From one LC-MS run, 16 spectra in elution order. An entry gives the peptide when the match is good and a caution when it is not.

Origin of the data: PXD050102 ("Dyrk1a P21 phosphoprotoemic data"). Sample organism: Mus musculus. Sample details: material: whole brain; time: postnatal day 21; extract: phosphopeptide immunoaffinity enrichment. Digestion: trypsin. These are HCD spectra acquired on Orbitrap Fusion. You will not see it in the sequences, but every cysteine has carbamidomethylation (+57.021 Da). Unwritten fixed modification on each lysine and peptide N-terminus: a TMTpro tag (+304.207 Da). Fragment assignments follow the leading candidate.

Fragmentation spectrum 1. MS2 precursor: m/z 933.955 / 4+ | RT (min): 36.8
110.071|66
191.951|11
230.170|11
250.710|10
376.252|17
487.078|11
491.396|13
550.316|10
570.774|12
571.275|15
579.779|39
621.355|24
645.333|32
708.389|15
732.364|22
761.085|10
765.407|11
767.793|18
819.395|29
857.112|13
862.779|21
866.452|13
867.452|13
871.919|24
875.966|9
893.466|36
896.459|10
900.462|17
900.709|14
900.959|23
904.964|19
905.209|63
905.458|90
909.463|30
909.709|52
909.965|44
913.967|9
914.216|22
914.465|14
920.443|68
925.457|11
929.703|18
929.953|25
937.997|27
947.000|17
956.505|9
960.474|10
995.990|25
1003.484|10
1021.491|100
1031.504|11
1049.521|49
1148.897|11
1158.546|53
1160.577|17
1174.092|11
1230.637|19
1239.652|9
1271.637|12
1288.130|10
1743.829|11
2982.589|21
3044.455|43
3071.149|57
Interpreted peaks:
- 110.07: Imm-H
- 376.25: b1
- 550.32: b3
- 570.77: y11-18^2
- 571.28: y11-18^2 iso1
- 579.78: y11^2
- 621.36: b4
- 645.33: y6
- 708.39: b5
- 732.36: y7
- 765.41: b6
- 819.40: y8
- 862.78: y23^3
- 871.92: y17^2
- 875.97: b13-98^2
- 893.47: b7
- 909.46: precursor-98^4
- 909.71: precursor-98^4 iso1
- 909.97: precursor-98^4 iso2
- 920.44: y9
- 929.70: precursor-17^4
- 929.95: precursor-17^4 iso1
- 947.00: b15-98^2
- 960.47: b14^2
- 995.99: b15^2
- 1003.48: y10-18
- 1021.49: y10
- 1049.52: b9-98
- 1158.55: y11
- 1271.64: y12
- 1288.13: b21^2
Proposed sequence: ASSASGQSS(ph)PGKDAAPESSALHTTSSPTSQGR
How sure: likely, 80%
Also possible: ASSASGQS(ph)SPGKDAAPESSALHTTSSPTSQGR, long shot, 20%
The peaks do not settle the modification site.
Observed mass: 3731.791 Da

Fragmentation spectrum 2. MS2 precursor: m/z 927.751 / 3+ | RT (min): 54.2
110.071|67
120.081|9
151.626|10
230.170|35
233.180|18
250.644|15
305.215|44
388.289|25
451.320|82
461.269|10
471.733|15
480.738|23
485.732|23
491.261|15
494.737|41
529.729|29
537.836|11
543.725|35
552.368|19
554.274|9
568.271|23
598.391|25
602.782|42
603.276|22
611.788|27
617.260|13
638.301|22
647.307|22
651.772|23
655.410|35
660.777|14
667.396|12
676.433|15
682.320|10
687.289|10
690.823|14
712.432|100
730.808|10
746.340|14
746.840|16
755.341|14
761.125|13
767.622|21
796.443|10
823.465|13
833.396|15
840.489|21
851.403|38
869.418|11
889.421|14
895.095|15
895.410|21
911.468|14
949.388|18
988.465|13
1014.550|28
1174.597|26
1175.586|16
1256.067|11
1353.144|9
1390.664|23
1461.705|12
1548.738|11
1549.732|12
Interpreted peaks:
- 110.07: Imm-H
- 120.08: Imm-F
- 305.22: whole tag
- 451.32: y1
- 461.27: b2-98
- 494.74: b7-98^2
- 543.73: b7^2
- 568.27: b8-98^2
- 598.39: y2
- 611.79: b9-98^2
- 617.26: b8^2
- 647.31: b10-98^2
- 651.77: b9-18^2
- 655.41: y3
- 660.78: b9^2
- 687.29: b10-18^2
- 690.82: b11-98^2
- 712.43: y4
- 730.81: b11-18^2
- 755.34: b12-98^2
- 823.47: y5-17
- 840.49: y5
- 851.40: b6-98
- 895.10: precursor-98^3
- 949.39: b6
- 988.47: b7-98
- 1014.55: y7
- 1174.60: y8
- 1390.66: y10
- 1461.71: y11
- 1548.74: y12
- 1549.73: y12 iso1
Proposed sequence: S(ph)STSSDHFSASECSSQGGFK
How sure: likely, 70%
Also possible: SS(ph)TSSDHFSASECSSQGGFK, long shot, 15%; SSTS(ph)SDHFSASECSSQGGFK, long shot, 5%
The peaks do not settle the modification site.
Observed mass: 2780.231 Da

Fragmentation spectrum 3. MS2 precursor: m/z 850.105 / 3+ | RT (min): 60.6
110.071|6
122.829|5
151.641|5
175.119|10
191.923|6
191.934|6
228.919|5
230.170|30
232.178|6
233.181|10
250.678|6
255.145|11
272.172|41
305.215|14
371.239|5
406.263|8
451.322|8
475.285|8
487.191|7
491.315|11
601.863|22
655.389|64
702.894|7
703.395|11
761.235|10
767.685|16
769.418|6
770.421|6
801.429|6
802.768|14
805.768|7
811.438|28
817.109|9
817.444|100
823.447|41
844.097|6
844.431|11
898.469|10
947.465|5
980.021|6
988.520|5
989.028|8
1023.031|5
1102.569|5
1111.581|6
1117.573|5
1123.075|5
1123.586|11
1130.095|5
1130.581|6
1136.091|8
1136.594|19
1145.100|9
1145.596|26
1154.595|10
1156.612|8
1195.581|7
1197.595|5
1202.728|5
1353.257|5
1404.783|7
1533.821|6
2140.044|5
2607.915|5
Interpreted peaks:
- 175.12: y1
- 255.15: y2-17
- 272.17: y2
- 305.22: whole tag
- 371.24: y3
- 406.26: b1
- 475.29: b2-98
- 601.86: y8^2
- 655.39: y6
- 702.89: y10^2
- 703.40: y10^2 iso1
- 770.42: y7
- 817.44: precursor-98^3
- 844.10: precursor-18^3
- 844.43: precursor-17^3
- 898.47: b11-98^2
- 947.47: b11^2
- 980.02: y15-17^2
- 988.52: y15^2
- 989.03: y15^2 iso1
- 1023.03: y16-98^2
- 1202.73: y8
- 1404.78: y10
- 1533.82: y11
Proposed sequence: TS(ph)QNTVESDKDGNLVPR
How sure: very likely, 90%
Also possible: TSQNT(ph)VESDKDGNLVPR, long shot, 10%
The peaks do not settle the modification site.
Molecular formula: C91[13C]14H177N26[15N]4O40P; Monoisotopic mass: 2547.2827 Da; Explained intensity: 49%; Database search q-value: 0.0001; Observed mass: 2547.293 Da

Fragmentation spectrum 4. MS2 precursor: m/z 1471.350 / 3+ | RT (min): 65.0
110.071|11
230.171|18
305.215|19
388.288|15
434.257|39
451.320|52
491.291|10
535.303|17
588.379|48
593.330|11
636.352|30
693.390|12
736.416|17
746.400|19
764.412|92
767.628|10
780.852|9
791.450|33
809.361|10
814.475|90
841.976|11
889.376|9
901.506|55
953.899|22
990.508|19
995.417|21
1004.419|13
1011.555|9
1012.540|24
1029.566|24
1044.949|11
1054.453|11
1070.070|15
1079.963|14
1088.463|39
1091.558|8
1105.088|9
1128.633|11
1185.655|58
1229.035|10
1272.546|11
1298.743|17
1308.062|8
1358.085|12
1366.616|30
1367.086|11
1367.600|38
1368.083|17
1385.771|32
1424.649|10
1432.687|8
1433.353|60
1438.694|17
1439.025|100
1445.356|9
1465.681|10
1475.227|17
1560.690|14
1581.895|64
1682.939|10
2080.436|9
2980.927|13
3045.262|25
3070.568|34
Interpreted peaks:
- 110.07: Imm-H
- 305.22: whole tag
- 434.26: b1
- 451.32: y1
- 535.30: b2
- 588.38: y2
- 593.33: y8^2
- 636.35: b3
- 693.39: y10^2
- 736.42: a4
- 746.40: b4-18
- 764.41: b4
- 780.85: b11^2
- 791.45: y12^2
- 809.36: b12^2
- 814.48: y4
- 841.98: y13^2
- 889.38: b13^2
- 901.51: y5
- 953.90: b14^2
- 990.51: b6
- 995.42: b15-18^2
- 1004.42: b15^2
- 1011.56: y6-18
- 1012.54: y6-17
- 1029.57: y6
- 1044.95: b16-18^2
- 1070.07: y18^2
- 1088.46: b17-98^2
- 1091.56: b7
- 1128.63: y7
- 1185.66: y8
- 1298.74: y9
- 1366.62: b9
- 1367.09: b23-98^2
- 1385.77: y10
- 1438.69: precursor-98^3
- 1465.68: precursor-17^3
- 1560.69: b11
- 1581.90: y12
- 1682.94: y13
Proposed sequence: ETTQPETCDGHGCETVS(ph)PSNSATPVSLGVQSPEHK
How sure: likely, 80%
Also possible: ETTQPETCDGHGCET(ph)VSPSNSATPVSLGVQSPEHK, long shot, 15%
The peaks do not settle the modification site.
Observed mass: 4411.028 Da

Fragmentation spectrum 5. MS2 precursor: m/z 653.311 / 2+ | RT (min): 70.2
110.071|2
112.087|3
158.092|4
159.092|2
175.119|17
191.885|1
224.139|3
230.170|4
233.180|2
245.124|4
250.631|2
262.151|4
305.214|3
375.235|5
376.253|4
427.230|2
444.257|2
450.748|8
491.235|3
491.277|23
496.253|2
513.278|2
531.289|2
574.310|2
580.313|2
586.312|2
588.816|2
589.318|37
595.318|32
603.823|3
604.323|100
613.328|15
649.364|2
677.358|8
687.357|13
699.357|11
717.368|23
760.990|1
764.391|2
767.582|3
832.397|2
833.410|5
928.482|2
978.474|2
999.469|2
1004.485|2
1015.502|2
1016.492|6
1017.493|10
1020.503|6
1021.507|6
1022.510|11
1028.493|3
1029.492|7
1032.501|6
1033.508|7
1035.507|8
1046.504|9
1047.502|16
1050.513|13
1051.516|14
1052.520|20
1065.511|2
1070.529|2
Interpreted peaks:
- 112.09: Imm-R-17
- 158.09: y1-17
- 159.09: Imm-W
- 175.12: y1
- 245.12: y2-17
- 262.15: y2
- 305.21: whole tag
- 375.24: y3
- 376.25: b1
- 444.26: y4-98
- 491.28: b2
- 531.29: y5-98
- 604.32: precursor-98^2
- 649.36: a3
- 677.36: b3
- 717.37: y6-98
- 764.39: b4
- 832.40: y7-98
- 833.41: b5-98
Proposed sequence: ADWSS(ph)LSR
How sure: near certain, 98%
Molecular formula: C47[13C]7H86N13[15N]2O20P; Monoisotopic mass: 1304.6087 Da; Explained intensity: 41%; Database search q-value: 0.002; Observed mass: 1304.607 Da

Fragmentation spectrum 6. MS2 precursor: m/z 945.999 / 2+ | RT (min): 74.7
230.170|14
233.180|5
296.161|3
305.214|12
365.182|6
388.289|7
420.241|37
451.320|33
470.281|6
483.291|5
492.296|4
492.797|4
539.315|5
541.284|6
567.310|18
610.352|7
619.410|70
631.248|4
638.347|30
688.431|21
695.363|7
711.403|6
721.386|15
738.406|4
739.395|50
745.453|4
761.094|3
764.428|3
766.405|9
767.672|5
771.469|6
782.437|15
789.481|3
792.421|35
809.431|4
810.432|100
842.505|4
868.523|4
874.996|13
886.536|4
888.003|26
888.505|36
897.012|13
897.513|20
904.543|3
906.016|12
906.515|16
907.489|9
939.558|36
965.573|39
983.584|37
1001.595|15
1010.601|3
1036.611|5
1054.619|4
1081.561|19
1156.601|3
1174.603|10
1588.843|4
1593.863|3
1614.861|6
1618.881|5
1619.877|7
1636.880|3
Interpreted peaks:
- 296.16: internal-PPT
- 305.21: whole tag
- 420.24: b1
- 451.32: y1
- 492.30: y7-98^2
- 492.80: y7-98^2 iso1
- 539.32: a2
- 541.28: y7^2
- 567.31: b2
- 610.35: a3
- 619.41: y3
- 631.25: internal-PPTS(ph)PA
- 638.35: b3
- 688.43: y4-98
- 711.40: a4
- 721.39: b4-18
- 739.40: b4
- 782.44: a5
- 789.48: y5-98
- 792.42: b5-18
- 810.43: b5
- 886.54: y6-98
- 897.01: precursor-98^2
- 897.51: precursor-98^2 iso1
- 907.49: b6
- 983.58: y7-98
- 1054.62: y8-98
- 1081.56: y7
- 1174.60: b9-98
Proposed sequence: DFATAPPTS(ph)PAK
How sure: near certain, 98%
Molecular formula: C70[13C]14H134N15[15N]4O27P; Monoisotopic mass: 1889.9785 Da; Explained intensity: 64%; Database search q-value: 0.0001; Observed mass: 1889.983 Da

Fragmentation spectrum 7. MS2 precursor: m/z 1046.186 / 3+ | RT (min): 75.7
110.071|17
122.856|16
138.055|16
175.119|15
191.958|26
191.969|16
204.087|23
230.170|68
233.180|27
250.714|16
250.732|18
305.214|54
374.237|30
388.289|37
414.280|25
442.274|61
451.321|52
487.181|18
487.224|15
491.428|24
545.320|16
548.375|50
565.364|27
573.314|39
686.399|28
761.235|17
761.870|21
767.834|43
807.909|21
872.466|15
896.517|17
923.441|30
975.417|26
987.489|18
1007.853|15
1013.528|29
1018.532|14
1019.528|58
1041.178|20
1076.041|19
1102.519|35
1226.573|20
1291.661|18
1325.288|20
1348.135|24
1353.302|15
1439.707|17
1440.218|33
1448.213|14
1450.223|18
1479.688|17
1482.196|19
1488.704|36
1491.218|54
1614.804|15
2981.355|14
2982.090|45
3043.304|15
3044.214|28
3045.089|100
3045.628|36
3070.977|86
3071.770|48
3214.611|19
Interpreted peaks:
- 110.07: Imm-H
- 305.21: whole tag
- 374.24: y4-18^2
- 414.28: a1
- 442.27: b1
- 451.32: y1
- 545.32: a2
- 565.36: y2
- 573.31: b2
- 686.40: b3
- 761.87: b10^2
- 807.91: y11^2
- 872.47: b5
- 923.44: b13^2
- 987.49: b6
- 1013.53: precursor-98^3
- 1102.52: b7
- 1291.66: y8
- 1348.14: y20^2
- 1614.80: y11
Proposed sequence: HMLGEDDYTRPPEPVY(ph)STVNK
How sure: very likely, 85%
Also possible: HMLGEDDYTRPPEPVYS(ph)TVNK, long shot, 5%
The peaks do not settle the modification site.
Molecular formula: C123[13C]14H213N30[15N]4O45PS; Monoisotopic mass: 3135.5233 Da; Explained intensity: 31%; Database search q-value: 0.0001; Observed mass: 3135.536 Da

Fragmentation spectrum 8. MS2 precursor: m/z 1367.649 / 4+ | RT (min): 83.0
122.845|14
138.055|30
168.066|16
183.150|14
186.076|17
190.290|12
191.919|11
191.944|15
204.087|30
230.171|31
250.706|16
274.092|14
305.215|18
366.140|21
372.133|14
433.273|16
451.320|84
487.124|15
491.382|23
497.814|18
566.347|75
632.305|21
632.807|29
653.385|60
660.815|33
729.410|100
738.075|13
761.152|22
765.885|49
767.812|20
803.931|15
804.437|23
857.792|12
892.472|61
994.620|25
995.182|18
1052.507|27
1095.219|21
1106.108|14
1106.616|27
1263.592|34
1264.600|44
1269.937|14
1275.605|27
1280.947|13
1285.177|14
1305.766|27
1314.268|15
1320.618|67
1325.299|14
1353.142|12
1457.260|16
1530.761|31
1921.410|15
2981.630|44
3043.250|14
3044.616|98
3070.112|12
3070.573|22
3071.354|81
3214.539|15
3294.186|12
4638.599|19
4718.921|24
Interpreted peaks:
- 305.22: whole tag
- 372.13: internal-PNC
- 433.27: b1
- 451.32: y1
- 497.81: b3^2
- 566.35: y2
- 632.31: y7^2
- 632.81: y7^2 iso1
- 660.82: y8^2
- 729.41: y3
- 765.89: y10^2
- 892.47: y4
- 994.62: b3
- 1052.51: y5
- 1263.59: y7
- 1264.60: y7 iso1
- 1320.62: y8
- 1530.76: y10
Proposed sequence: QEKPVNGEDKGDS(ph)GVDTQNSEGNADEEDPLGPNCYYDK
How sure: long shot, 35%
Also possible: QEKPVNGEDKGDSGVDTQNS(ph)EGNADEEDPLGPNCYYDK, long shot, 35%; QEKPVNGEDKGDSGVDT(ph)QNSEGNADEEDPLGPNCYYDK, long shot, 15%
The peaks do not settle the modification site.
Observed mass: 5466.567 Da

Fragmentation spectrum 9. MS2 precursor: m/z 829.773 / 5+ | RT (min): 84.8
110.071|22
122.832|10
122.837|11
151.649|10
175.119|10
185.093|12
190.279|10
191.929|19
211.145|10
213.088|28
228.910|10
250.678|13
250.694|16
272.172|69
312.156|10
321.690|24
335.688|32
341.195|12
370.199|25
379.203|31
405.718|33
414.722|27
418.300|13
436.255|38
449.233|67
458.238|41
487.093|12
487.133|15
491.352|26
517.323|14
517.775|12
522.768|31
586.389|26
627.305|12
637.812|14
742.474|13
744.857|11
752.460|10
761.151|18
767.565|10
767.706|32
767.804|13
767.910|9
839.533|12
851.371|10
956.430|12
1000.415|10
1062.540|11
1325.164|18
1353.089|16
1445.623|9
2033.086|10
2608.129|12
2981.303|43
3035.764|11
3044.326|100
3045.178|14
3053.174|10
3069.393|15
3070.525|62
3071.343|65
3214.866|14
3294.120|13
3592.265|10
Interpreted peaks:
- 110.07: Imm-H
- 175.12: y1
- 272.17: y2
- 312.16: internal-PDV
- 335.69: b3^2
- 341.20: y3-98
- 370.20: b4-18^2
- 379.20: b4^2
- 405.72: b5-18^2
- 414.72: b5^2
- 436.26: b1
- 449.23: b6-18^2
- 458.24: b6^2
- 522.77: b7-18^2
- 637.81: b9^2
- 744.86: b11^2
- 1062.54: b7
Proposed sequence: MPHSASFPDVDTTSNYHAQDYGSALSLQDHES(ph)PR
How sure: toss-up, 45%
Also possible: MPHSASFPDVDTTSNY(ph)HAQDYGSALSLQDHESPR, long shot, 20%; MPHSASFPDVDTTSNYHAQDY(ph)GSALSLQDHESPR, long shot, 20%
The peaks do not settle the modification site.
Observed mass: 4143.829 Da

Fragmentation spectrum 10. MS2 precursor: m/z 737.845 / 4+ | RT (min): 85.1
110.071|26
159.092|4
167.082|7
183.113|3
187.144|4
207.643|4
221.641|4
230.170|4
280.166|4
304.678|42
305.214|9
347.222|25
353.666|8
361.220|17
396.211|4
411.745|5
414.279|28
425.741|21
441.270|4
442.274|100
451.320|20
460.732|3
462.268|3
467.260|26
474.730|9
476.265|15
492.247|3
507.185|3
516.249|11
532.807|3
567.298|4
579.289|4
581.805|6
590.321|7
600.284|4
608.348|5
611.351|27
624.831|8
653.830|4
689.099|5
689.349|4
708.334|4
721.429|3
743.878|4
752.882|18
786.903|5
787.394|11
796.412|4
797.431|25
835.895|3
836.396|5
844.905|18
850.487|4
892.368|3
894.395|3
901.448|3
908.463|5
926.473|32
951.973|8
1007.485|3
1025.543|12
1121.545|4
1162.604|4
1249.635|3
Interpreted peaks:
- 110.07: Imm-H
- 159.09: Imm-W
- 221.64: b1^2
- 304.68: b3-98^2
- 305.21: whole tag
- 353.67: b3^2
- 361.22: b4-98^2
- 414.28: a1
- 425.74: b5-98^2
- 442.27: b1
- 451.32: y1
- 474.73: b5^2
- 476.27: b6-98^2
- 507.19: internal-PS(ph)IE
- 516.25: b6-18^2
- 532.81: b7-98^2
- 579.29: internal-PTGSHV
- 590.32: b8-98^2
- 608.35: b3-98
- 611.35: y2
- 653.83: y8^2
- 721.43: b4-98
- 743.88: y10-18^2
- 752.88: y10^2
- 787.39: y11-98^2
- 797.43: y3
- 844.91: b13-98^2
- 901.45: y13-98^2
- 908.46: y4-18
- 926.47: y4
- 951.97: y14-98^2
- 1025.54: y5
- 1249.64: y7
Proposed sequence: HPS(ph)IETLDS(ph)PTGSHVEWCK
How sure: very likely, 95%
Molecular formula: C110[13C]14H194N28[15N]4O44P2S; Monoisotopic mass: 2947.3474 Da; Explained intensity: 75%; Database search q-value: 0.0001; Observed mass: 2947.351 Da

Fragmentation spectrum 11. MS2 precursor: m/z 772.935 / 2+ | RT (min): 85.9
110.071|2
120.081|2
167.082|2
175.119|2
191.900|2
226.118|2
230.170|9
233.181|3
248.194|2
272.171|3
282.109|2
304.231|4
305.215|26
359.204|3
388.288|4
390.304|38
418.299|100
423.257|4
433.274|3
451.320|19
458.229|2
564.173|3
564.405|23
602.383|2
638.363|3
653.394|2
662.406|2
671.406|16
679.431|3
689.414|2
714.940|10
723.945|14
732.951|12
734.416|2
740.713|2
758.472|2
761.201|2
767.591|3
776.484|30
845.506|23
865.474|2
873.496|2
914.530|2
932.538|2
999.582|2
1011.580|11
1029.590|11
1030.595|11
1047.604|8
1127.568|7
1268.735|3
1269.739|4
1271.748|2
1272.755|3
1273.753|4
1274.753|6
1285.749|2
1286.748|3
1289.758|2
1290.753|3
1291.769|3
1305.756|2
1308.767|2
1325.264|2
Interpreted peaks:
- 305.22: whole tag
- 390.30: a1
- 418.30: b1
- 423.26: y5-98^2
- 451.32: y1
- 564.17: internal-PSS(ph)PD
- 564.41: y2
- 602.38: b3
- 662.41: y3-17
- 671.41: b4-98
- 679.43: y3
- 723.95: precursor-98^2
- 758.47: y4-18
- 776.48: y4
- 845.51: y5-98
- 932.54: y6-98
- 1029.59: y7-98
- 1030.60: y7-98 iso1
- 1127.57: y7
Proposed sequence: IPSS(ph)PDLK
How sure: near certain, 99%
Molecular formula: C54[13C]14H116N11[15N]4O22P; Monoisotopic mass: 1543.8508 Da; Explained intensity: 69%; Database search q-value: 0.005; Observed mass: 1543.855 Da

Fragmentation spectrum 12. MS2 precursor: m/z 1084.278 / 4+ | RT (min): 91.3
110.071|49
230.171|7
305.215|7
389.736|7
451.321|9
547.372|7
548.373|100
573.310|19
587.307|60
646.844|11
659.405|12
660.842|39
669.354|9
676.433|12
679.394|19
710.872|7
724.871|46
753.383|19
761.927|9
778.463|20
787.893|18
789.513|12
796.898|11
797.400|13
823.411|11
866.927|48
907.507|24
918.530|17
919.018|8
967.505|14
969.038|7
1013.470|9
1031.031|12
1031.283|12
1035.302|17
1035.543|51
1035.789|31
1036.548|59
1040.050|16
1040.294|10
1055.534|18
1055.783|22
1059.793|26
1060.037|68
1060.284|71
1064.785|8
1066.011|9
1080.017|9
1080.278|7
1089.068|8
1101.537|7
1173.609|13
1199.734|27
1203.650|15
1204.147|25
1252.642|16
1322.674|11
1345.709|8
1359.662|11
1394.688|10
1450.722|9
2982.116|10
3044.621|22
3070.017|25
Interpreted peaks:
- 110.07: Imm-H
- 305.22: whole tag
- 451.32: y1
- 548.37: y2
- 587.31: b8^2
- 659.41: y3-17
- 660.84: b9^2
- 676.43: y3
- 679.39: b4
- 724.87: b10^2
- 753.38: b11^2
- 761.93: y10^2
- 778.46: b5
- 787.89: b12-18^2
- 789.51: y4
- 796.90: b12^2
- 797.40: b12^2 iso1
- 823.41: b13-18^2
- 866.93: b14-98^2
- 907.51: b6
- 967.51: y15^2
- 969.04: y16-98^2
- 1036.55: b7
- 1059.79: precursor-98^4
- 1060.04: precursor-98^4 iso1
- 1060.28: precursor-98^4 iso2
- 1066.01: b18-98^2
- 1080.02: precursor-17^4
- 1089.07: y18^2
- 1101.54: b19-98^2
- 1173.61: b8
- 1199.73: y8
- 1203.65: y21-98^2
- 1204.15: y21-98^2 iso1
- 1252.64: y21^2
- 1322.67: y23-98^2
- 1394.69: y25-98^2
Proposed sequence: TSSVVEEHFQGSAS(ph)PTEAATPAAGDRS(ph)PALEIQPK
How sure: very likely, 85%
Also possible: TSSVVEEHFQGS(ph)ASPTEAATPAAGDRS(ph)PALEIQPK, long shot, 10%
The peaks do not settle the modification site.
Molecular formula: C168[13C]14H293N45[15N]4O68P2; Monoisotopic mass: 4333.0802 Da; Explained intensity: 71%; Observed mass: 4333.083 Da

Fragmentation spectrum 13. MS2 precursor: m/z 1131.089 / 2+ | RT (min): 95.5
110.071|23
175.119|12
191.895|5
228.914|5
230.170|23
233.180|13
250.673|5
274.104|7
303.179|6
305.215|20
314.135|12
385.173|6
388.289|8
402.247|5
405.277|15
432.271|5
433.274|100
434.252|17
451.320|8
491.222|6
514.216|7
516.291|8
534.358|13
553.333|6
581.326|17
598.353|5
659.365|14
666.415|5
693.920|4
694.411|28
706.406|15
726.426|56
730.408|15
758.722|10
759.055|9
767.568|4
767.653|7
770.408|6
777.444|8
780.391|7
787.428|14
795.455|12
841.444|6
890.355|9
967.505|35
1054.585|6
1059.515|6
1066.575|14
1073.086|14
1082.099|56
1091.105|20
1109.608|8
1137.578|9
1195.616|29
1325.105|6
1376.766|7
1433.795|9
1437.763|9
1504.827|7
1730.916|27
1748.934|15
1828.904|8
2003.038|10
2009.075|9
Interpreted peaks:
- 175.12: y1
- 303.18: y2
- 305.22: whole tag
- 402.25: y3
- 405.28: a1
- 433.27: b1
- 516.29: y4
- 659.37: b3
- 726.43: y6
- 730.41: b4
- 770.41: b5-17
- 787.43: b5
- 795.46: y7-98
- 1054.59: b8
- 1082.10: precursor-98^2
- 1109.61: y10-98
- 1376.77: y13-98
- 1433.80: y14-98
- 1437.76: b12-98
- 1504.83: y15-98
- 1730.92: y17-98
- 1828.90: y17
Proposed sequence: QPEAGPGLSLNS(ph)PINVQR
How sure: very likely, 95%
Molecular formula: C88[13C]7H159N26[15N]2O33P; Monoisotopic mass: 2260.1538 Da; Explained intensity: 47%; Observed mass: 2260.163 Da

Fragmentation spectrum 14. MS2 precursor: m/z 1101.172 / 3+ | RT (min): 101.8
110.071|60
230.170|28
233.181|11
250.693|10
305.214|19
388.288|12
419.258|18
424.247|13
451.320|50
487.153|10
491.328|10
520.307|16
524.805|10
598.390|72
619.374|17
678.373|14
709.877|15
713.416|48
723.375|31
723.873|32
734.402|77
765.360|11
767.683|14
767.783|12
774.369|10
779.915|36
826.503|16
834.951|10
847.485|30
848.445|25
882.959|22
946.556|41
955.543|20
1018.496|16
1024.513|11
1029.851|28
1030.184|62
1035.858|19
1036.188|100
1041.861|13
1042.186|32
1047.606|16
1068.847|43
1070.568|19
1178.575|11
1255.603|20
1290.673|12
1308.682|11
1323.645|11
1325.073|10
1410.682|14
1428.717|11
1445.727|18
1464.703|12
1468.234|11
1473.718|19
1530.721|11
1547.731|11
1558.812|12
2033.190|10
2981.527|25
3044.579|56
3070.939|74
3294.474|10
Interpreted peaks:
- 110.07: Imm-H
- 305.21: whole tag
- 419.26: b1
- 451.32: y1
- 520.31: b2
- 598.39: y2
- 619.37: b3
- 713.42: y3
- 723.38: b10^2
- 723.87: b10^2 iso1
- 734.40: b4
- 779.92: b11^2
- 826.50: y4
- 847.49: b5
- 848.45: b12^2
- 882.96: b13-98^2
- 946.56: b6
- 955.54: y5
- 1047.61: b7
- 1070.57: y6
- 1255.60: y8-17
- 1290.67: b9-18
- 1308.68: b9
- 1428.72: b10-17
- 1445.73: b10
- 1558.81: b11
Proposed sequence: NTVDLVTTCHIHS(ph)S(ph)SDDEIDFK
How sure: toss-up, 50%
Also possible: NTVDLVTTCHIHS(ph)SS(ph)DDEIDFK, toss-up, 45%; NTVDLVTTCHIHSS(ph)S(ph)DDEIDFK, long shot, 5%
The peaks do not settle the modification site.
Observed mass: 3300.494 Da

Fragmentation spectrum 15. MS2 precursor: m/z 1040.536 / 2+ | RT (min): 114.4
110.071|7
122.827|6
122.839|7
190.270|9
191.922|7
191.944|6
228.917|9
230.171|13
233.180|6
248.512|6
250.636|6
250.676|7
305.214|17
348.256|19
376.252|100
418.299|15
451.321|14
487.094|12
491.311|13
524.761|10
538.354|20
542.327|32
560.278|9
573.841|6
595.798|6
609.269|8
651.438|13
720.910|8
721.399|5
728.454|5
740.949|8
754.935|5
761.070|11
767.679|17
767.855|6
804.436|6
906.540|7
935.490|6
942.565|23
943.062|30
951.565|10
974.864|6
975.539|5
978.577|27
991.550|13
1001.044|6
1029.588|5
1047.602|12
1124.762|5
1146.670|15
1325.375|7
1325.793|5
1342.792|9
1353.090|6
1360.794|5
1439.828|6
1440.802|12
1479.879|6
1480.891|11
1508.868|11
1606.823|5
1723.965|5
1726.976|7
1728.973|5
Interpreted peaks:
- 305.21: whole tag
- 348.26: a1
- 376.25: b1
- 451.32: y1
- 538.35: y2
- 542.33: b3-98
- 573.84: y8-98^2
- 651.44: y3
- 935.49: b6
- 978.58: y6
- 991.55: precursor-98^2
- 1047.60: y7-98
- 1146.67: y8-98
- 1342.79: y10-98
Proposed sequence: APS(ph)PVVS(ph)PTELSK
How sure: near certain, 99%
Molecular formula: C74[13C]14H150N16[15N]4O32P2; Monoisotopic mass: 2079.0551 Da; Explained intensity: 42%; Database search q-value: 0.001; Observed mass: 2079.057 Da

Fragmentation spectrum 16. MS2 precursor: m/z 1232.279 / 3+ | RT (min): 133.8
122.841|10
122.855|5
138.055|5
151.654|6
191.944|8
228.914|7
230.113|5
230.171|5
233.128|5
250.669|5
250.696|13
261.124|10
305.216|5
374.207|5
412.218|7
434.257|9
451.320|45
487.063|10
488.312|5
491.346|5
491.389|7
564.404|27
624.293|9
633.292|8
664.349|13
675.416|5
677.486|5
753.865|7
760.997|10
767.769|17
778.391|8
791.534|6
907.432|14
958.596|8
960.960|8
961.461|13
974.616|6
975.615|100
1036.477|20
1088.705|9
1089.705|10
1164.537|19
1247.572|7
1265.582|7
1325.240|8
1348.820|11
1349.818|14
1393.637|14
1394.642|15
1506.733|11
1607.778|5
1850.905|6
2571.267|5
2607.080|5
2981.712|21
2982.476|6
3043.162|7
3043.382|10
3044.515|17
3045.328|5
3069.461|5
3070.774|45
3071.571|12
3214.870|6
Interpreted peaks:
- 230.11: internal-QT
- 233.13: internal-PY-28
- 261.12: internal-PY
- 305.22: whole tag
- 374.21: internal-PYL
- 412.22: internal-LPSN
- 434.26: b1
- 451.32: y1
- 488.31: y6^2
- 564.40: y2
- 664.35: b3
- 677.49: y3
- 778.39: b4
- 791.53: y4
- 907.43: b5
- 958.60: y6-17
- 975.62: y6
- 1036.48: b6
- 1088.71: y7
- 1089.71: y7 iso1
- 1164.54: b7
- 1247.57: b8-18
- 1265.58: b8
- 1348.82: y9
- 1349.82: y9 iso1
- 1393.64: b9
- 1394.64: b9 iso1
- 1506.73: b10
- 1607.78: b11
Proposed sequence: ETENEEQTQLTQNAVS(ph)CPYLPSNLLK
How sure: very likely, 95%
Molecular formula: C143[13C]14H255N36[15N]4O57PS; Monoisotopic mass: 3693.8094 Da; Explained intensity: 56%; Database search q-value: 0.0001; Observed mass: 3693.815 Da